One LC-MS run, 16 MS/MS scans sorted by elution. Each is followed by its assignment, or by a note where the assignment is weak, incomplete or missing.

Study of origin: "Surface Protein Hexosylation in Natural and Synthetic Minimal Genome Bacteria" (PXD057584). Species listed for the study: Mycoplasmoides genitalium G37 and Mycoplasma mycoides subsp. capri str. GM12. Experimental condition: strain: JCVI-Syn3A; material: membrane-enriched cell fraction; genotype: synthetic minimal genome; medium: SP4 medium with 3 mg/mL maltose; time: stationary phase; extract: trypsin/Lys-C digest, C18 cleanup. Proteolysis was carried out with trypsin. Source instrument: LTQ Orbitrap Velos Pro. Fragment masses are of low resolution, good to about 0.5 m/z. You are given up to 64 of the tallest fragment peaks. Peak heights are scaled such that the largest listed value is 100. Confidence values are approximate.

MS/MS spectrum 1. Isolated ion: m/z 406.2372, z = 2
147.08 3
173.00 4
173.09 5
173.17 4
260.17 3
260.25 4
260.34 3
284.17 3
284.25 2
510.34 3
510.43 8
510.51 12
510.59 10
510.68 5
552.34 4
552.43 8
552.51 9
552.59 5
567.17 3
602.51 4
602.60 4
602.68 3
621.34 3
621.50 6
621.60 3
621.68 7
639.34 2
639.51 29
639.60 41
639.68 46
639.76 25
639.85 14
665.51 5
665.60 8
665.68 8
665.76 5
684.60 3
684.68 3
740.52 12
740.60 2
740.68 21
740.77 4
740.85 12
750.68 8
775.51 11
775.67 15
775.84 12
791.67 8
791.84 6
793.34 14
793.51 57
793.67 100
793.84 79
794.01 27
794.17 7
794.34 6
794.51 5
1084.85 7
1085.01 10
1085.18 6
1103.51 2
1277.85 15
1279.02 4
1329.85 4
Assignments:
y2 260.25
y4 510.51
y5 639.68
y6 740.68
b2 173.17
b5 552.51
b6 665.68
y5-H2O 621.68
b3-H2O 284.25
First choice: ATELHLK
Confidence in the match: low
Other candidates: none found

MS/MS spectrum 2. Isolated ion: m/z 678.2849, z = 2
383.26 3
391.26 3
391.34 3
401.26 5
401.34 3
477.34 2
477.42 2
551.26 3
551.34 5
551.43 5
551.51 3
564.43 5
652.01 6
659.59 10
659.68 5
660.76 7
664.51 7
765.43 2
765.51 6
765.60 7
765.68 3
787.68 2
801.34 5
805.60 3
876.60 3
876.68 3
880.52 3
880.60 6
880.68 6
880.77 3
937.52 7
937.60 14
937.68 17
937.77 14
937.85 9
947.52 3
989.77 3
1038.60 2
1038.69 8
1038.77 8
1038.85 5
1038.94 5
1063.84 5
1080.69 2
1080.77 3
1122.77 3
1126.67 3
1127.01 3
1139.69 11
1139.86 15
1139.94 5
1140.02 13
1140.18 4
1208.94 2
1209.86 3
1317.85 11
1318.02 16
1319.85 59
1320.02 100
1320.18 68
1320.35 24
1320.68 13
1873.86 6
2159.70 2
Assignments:
y4 551.34
y5 664.51
y6 765.60
y7 880.60
y8 937.68
y9 1038.69
y10 1139.86
b8 805.60
b10 1080.77
b11 1209.86
y10-NH3 1122.77
b4-H2O 401.26
b8-H2O 787.68
b9-H2O 947.52
First choice: N[+0.9840]TTTGDTLC[+57.0215]DEK
Confidence in the match: high
Other candidates: none found
Monoisotopic mass: 1354.5558 Da
Precursor mass error: -0.4 ppm

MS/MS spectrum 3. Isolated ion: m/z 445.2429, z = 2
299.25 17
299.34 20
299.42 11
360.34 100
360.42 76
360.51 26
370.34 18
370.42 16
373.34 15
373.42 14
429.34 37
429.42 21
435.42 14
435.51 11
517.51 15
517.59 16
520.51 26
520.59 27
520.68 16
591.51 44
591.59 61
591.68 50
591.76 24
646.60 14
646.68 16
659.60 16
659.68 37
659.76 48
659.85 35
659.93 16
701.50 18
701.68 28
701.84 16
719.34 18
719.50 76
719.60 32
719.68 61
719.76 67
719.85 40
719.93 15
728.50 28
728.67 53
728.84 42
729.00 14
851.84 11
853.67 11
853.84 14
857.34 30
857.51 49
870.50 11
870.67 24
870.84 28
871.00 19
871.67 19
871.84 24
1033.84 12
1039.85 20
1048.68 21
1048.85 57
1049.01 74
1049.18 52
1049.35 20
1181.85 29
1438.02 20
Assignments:
y3 373.34
y4 520.59
y5 591.59
y6 719.50
y6^2+ 360.34
b3 299.34
b4 370.34
b5 517.59
b6 646.68
y6-H2O 701.68
First choice: GIQAFEPK
Confidence in the match: moderate
Other candidates: none found

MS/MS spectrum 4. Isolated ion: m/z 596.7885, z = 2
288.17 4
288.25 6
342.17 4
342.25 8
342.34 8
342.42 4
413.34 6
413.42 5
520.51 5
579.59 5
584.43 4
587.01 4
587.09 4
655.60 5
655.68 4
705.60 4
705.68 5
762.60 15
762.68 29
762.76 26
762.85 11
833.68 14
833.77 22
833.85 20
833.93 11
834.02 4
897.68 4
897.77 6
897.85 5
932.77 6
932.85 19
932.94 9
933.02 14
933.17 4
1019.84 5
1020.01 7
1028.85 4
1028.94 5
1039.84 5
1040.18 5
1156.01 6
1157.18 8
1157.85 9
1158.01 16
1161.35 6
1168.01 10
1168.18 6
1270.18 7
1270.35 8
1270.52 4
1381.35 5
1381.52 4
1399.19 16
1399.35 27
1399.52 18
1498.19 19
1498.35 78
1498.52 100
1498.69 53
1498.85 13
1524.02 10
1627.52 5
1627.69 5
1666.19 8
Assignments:
y4 520.51
y6 705.68
y7 762.68
y8 833.77
y9 932.85
b3-H2O 342.25
b4-H2O 413.34
b7-H2O 655.60
b9-H2O 897.77
b10-H2O 1028.94
First choice: EMVAGNAEIMK
Confidence in the match: high
Other candidates: none found
Monoisotopic mass: 1191.5628 Da
Precursor mass error: -0.3 ppm

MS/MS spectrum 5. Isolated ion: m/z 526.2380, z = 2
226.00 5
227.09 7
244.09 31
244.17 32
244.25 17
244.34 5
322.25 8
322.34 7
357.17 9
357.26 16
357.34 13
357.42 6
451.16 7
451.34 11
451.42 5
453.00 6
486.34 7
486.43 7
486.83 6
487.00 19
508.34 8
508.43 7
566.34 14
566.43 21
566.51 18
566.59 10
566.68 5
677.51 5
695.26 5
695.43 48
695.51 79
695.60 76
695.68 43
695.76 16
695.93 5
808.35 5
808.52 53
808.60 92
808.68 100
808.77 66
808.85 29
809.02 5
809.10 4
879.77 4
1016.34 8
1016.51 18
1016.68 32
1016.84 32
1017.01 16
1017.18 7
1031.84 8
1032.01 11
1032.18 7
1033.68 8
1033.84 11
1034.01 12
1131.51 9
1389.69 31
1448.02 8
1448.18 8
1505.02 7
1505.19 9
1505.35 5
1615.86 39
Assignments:
y2 322.25
y3 451.34
y4 566.43
y5 695.51
y6 808.68
b2 244.17
b3 357.26
b4 486.34
y5-H2O 677.51
b2-NH3 227.09
First choice: DQIEDEFR
Confidence in the match: moderate
Other candidates: none found

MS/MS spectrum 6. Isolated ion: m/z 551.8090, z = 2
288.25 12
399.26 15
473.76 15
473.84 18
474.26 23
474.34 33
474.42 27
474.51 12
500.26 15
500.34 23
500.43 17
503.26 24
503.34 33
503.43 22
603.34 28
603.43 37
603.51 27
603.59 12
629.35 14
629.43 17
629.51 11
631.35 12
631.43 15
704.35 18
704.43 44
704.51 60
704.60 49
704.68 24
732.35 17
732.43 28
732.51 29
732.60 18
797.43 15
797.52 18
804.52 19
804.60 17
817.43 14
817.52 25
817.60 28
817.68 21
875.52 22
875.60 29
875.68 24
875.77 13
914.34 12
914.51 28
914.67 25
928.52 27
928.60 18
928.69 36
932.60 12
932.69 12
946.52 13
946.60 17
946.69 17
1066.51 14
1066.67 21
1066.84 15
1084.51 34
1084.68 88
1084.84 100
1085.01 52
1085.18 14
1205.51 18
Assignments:
y4 474.34
y5 603.43
y6 704.51
y7 817.60
y8 946.60
y8^2+ 473.84
b4 399.26
b5 500.34
b6 629.43
b9 928.69
First choice: GVELTESIVR
Confidence in the match: moderate
Other candidates: GVEITESIVR - very low
These differ only by I and L, which have the same mass.

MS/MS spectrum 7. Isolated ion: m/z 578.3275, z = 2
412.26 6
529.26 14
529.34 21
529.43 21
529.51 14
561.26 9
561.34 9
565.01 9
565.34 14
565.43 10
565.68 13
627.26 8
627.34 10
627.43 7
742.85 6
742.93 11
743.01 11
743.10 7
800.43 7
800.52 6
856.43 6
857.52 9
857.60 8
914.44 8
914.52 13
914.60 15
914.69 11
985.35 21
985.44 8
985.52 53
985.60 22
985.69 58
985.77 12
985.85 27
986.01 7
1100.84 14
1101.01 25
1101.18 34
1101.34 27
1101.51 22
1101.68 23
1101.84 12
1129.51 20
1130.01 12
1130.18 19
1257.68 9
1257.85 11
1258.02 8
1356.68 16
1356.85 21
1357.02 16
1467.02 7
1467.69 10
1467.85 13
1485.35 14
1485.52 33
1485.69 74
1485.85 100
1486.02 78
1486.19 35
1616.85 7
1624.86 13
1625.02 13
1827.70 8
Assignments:
y5 529.34
y8 857.52
y9 914.60
y10 985.69
b7 627.34
First choice: AVAGDNVGALLR
Confidence in the match: moderate
Other candidates: none found

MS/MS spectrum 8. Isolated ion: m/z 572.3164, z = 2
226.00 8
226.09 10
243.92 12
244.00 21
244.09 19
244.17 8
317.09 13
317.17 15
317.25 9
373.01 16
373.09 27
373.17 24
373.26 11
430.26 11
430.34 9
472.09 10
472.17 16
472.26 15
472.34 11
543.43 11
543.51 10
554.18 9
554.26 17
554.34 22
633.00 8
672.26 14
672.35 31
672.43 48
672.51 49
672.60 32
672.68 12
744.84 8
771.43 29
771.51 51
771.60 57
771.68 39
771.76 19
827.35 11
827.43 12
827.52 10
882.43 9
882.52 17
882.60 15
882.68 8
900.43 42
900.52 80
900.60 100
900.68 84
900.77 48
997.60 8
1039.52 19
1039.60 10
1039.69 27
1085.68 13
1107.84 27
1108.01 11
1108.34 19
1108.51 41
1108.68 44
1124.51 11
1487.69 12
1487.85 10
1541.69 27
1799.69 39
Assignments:
y3 317.17
y4 430.26
y5 543.43
y6 672.51
y7 771.60
y8 900.60
b2 244.00
b3 373.09
b4 472.17
b7 827.43
b9 997.60
y8-H2O 882.52
b2-H2O 226.09
First choice: NEEVEIIGLK
Confidence in the match: very high
Other candidates: none found
Monoisotopic mass: 1142.6183 Da
Precursor mass error: -0.0 ppm

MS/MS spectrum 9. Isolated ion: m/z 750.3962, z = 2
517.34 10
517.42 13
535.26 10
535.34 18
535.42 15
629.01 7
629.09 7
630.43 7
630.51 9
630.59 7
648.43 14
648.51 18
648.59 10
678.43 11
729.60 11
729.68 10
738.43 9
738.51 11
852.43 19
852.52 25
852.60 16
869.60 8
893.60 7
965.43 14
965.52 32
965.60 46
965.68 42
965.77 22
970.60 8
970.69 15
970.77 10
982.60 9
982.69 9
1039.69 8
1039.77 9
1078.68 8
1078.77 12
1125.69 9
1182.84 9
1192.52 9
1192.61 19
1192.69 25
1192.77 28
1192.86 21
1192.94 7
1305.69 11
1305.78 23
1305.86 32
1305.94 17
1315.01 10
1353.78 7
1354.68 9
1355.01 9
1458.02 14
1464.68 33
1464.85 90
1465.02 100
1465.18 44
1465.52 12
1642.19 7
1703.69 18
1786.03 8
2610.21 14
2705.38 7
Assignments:
y6 738.51
y7 852.52
y8 965.60
y9 1078.77
y10 1192.77
y11 1305.86
b5 535.34
b6 648.51
b10 1125.69
b12 1353.78
b5-H2O 517.42
b6-H2O 630.51
a9 982.60
First choice: GHLNILNFTDVEK
Confidence in the match: high
Other candidates: none found
Monoisotopic mass: 1498.7780 Da
Precursor mass error: -0.1 ppm

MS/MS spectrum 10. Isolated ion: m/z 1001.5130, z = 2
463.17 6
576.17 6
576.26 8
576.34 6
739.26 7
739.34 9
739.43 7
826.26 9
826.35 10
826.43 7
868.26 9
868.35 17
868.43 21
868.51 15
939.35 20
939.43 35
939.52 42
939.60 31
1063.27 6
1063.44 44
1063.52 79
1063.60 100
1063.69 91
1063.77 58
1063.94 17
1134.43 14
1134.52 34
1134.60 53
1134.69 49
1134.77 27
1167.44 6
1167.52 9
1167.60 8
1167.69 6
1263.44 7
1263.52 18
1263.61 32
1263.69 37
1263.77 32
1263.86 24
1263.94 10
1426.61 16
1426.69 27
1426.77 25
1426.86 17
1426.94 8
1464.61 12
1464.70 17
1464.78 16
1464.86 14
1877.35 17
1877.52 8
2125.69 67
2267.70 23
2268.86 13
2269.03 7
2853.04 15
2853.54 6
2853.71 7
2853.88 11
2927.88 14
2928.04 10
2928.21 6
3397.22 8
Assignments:
y10 1063.60
y11 1134.60
y12 1263.69
y13 1426.69
b4 463.17
b5 576.26
b6 739.34
b7 868.43
b8 939.52
First choice: IDYALYEAPTTYGQIGVK
Confidence in the match: high
Other candidates: none found
Monoisotopic mass: 2001.0095 Da
Precursor mass error: +1.0 ppm

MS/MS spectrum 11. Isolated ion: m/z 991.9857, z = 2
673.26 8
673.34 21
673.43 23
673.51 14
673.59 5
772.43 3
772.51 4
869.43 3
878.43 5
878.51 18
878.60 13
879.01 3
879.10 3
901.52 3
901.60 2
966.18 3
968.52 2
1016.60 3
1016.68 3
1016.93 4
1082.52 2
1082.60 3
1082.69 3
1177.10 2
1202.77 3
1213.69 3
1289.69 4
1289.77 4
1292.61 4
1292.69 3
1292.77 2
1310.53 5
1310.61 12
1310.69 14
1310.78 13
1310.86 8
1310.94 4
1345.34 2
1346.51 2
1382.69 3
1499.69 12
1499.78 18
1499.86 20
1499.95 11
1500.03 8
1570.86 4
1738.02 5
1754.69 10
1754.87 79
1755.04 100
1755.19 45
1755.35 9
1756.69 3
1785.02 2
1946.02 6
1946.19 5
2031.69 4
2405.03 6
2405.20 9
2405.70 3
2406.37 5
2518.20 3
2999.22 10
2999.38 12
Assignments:
y6 673.43
y7 772.51
y8 901.52
y9 1016.60
y10 1202.77
y11 1289.69
y13 1499.86
y14 1570.86
y16 1755.04
b10 1082.60
b12 1310.69
y16-NH3 1738.02
b12-H2O 1292.61
First choice: VEPSAPLSWDEVPMNGVR
Confidence in the match: very high
Other candidates: none found
Monoisotopic mass: 1981.9568 Da
Precursor mass error: +0.0 ppm

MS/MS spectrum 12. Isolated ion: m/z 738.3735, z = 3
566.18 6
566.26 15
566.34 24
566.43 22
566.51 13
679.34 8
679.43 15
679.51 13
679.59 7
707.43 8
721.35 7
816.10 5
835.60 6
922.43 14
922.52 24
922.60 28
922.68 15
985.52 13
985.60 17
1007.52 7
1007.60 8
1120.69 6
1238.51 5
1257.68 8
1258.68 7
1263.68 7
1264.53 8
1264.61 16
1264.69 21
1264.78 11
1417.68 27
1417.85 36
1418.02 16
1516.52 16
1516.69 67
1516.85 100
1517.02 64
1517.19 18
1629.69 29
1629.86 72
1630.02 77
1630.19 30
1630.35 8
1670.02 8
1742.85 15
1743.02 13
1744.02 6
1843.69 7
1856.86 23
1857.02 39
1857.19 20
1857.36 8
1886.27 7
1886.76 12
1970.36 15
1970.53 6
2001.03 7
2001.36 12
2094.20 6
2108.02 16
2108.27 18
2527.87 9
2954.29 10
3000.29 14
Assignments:
y6 707.43
y8 835.60
y10 1007.60
y11 1120.69
y12 1257.68
y13 1417.85
y14 1516.85
y15 1630.02
y16 1742.85
y17 1857.02
y18 1970.36
y18^2+ 985.60
b11 1263.68
b5-H2O 566.34
b6-H2O 679.43
y12 13C 1258.68
First choice: ENLNLIVC[+57.0215]HLGN[+0.9840]GASISC[+57.0215]IK
Confidence in the match: high
Other candidates: none found
Monoisotopic mass: 2212.0980 Da
Precursor mass error: +0.3 ppm

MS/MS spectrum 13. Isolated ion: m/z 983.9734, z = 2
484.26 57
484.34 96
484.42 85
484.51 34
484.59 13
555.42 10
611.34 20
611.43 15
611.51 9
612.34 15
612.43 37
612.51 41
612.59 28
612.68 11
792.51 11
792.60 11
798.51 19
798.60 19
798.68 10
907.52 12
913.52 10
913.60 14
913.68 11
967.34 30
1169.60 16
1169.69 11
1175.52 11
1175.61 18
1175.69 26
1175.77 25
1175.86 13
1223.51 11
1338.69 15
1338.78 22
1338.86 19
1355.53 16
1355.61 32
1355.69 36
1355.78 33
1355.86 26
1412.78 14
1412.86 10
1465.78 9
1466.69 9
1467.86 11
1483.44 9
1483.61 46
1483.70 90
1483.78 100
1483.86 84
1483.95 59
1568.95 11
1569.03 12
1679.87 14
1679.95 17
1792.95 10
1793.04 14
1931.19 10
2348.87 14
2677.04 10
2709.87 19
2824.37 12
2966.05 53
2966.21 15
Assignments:
y4 484.34
y5 555.42
y6 612.51
y8 798.60
y9 913.60
y11 1175.69
y12 1338.78
y13 1467.86
y14 1569.03
b6 792.51
b7 907.52
b9 1169.60
b11 1355.69
b12 1412.78
b13 1483.78
b15 1679.95
b16 1793.04
b5-H2O 611.34
b13-H2O 1465.78
b13-H2O 13C 1466.69
First choice: [+57.0215]-DLLTEYDFDGEGAPVIR
Confidence in the match: moderate
Other candidates: none found

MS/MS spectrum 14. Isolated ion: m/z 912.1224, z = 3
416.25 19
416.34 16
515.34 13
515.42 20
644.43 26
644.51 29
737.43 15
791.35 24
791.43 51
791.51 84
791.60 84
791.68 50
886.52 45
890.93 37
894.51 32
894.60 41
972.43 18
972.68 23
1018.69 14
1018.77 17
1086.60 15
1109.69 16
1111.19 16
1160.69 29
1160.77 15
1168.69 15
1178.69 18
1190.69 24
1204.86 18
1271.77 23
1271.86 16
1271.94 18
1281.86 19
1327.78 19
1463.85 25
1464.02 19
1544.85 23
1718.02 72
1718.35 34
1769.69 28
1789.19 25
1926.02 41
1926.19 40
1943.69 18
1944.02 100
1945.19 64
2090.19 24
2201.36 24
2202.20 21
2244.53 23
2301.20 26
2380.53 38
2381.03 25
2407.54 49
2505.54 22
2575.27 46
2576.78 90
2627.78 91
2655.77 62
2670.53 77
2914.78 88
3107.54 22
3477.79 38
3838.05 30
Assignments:
y3 416.25
y4 515.42
y5 644.51
y6 791.60
y8 1018.77
y10 1190.69
y13 1463.85
y20 2244.53
y21 2407.54
b11 1271.77
b13^2+ 737.43
b14 1544.85
b18 1944.02
b18^2+ 972.68
b18-H2O 1926.02
b21-H2O 2301.20
b18 13C 1945.19
First choice: NNVYQSLHTTLSDAN[+0.9840]GNIFEVQIR
Confidence in the match: high
Other candidates: none found
Monoisotopic mass: 2733.3358 Da
Precursor mass error: +3.5 ppm

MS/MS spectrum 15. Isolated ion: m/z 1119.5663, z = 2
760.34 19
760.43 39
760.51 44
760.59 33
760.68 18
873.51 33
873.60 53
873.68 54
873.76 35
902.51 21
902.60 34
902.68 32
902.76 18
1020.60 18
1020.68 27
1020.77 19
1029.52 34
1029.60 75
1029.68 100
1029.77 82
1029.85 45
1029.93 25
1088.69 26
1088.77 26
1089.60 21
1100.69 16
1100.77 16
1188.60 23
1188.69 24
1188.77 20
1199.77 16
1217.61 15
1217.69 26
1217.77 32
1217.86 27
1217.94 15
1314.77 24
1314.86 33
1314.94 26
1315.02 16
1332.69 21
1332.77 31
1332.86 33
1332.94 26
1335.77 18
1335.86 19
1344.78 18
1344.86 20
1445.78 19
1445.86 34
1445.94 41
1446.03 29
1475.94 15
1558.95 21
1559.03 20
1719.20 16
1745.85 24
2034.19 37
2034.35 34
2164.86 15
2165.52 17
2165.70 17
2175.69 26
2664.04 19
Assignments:
y8 902.60
y10 1088.77
y11 1217.77
y12 1332.86
y13 1445.94
y14 1558.95
b8 1020.68
b11 1335.86
y11-H2O 1199.77
y12-H2O 1314.77
y10 13C 1089.60
First choice: KLNYC[+57.0215]IIDEADSVLIDEAR as its M+1 isotope
Confidence in the match: moderate
Other candidates: none found

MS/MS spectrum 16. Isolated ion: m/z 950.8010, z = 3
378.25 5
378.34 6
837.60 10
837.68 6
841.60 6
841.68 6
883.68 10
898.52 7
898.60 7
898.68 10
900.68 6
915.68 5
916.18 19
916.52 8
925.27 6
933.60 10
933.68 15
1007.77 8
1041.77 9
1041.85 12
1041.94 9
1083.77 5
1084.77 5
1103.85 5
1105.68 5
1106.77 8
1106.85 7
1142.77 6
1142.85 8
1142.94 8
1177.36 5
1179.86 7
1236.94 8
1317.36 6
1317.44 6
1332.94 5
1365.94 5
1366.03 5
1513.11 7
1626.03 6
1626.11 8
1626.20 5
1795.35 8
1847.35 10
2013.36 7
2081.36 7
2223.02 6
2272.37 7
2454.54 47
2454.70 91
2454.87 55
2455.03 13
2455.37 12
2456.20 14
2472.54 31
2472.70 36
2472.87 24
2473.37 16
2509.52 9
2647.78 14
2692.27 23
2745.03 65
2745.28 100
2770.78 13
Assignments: none
First choice: no reliable match